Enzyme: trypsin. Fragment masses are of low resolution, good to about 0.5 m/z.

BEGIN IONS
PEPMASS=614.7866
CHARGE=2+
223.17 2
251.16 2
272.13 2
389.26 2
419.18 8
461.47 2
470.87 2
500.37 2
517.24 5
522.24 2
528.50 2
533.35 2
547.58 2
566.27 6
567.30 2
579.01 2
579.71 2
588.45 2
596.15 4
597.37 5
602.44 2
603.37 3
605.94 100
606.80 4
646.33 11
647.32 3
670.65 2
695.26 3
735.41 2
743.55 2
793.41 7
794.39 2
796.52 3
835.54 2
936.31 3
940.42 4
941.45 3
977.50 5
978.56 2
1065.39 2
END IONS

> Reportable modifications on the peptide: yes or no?
Yes. Modification list: carbamidomethylation on C2.

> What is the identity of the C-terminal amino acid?
K, that is, lysine.

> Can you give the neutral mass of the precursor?
It comes to 1227.559 Da, via (m/z − 1.00728) × 2.

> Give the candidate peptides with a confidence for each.
QC(cam)FFEQIEK
Confidence in the match: 0.99

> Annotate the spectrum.
389.26 y3 +IEK; 517.24 y4 +Q; 646.33 y5 +E; 793.41 y6 +F; 940.42 y7 +F; 470.87 y7 2+; 272.13 b2-NH3; 419.18 b3-NH3; 566.27 b4-NH3; 695.26 b5-NH3; 936.31 b7-NH3; 605.94 p-H2O 2+; 567.30 b4-NH3 iso1; 647.32 y5 iso1; 794.39 y6 iso1; 941.45 y7 iso1

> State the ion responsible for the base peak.
Peak at m/z 605.94, assigned p-H2O 2+: the whole peptide after loss of water.

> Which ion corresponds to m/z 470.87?
Peak at m/z 470.87, assigned y7 2+: the last 7 residues (FFEQIEK), charge 2+.

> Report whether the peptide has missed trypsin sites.
Count: 0.